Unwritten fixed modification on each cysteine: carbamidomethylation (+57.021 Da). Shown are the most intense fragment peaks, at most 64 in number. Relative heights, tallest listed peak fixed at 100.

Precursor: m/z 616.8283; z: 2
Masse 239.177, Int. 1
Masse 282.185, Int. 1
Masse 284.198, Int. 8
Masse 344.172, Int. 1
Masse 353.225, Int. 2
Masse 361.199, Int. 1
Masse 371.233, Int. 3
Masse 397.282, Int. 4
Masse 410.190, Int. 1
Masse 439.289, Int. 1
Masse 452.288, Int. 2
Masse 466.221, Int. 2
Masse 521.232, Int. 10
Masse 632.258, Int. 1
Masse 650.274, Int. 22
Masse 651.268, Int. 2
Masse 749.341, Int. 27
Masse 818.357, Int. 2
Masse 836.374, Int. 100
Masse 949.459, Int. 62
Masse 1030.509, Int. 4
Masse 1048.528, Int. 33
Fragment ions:
mz,ion
361.199,y2 +WR
521.232,y3 +C
650.274,y4 +E
749.341,y5 +V
836.374,y6 +S
949.459,y7 +L
1048.528,y8 +V
284.198,b3 +AIV
397.282,b4 +L
344.172,y2-NH3
632.258,y4-H2O
818.357,y6-H2O
1030.509,y8-H2O
Ranked matches:
1. AIVLSVECWR (prob. 0.99)
PTMs: only the fixed ones
Bonds covered: 7 of 9
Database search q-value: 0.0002
Source protein: Uncharacterized protein (A0A6M4B7M9)
Measured neutral mass: 1231.642 Da
Stretches of unproven order: A1-I2, W9-R10

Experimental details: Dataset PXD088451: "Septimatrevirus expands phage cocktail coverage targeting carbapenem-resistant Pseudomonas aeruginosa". Cleaved with trypsin. For these measurements the instrument was timsTOF HT.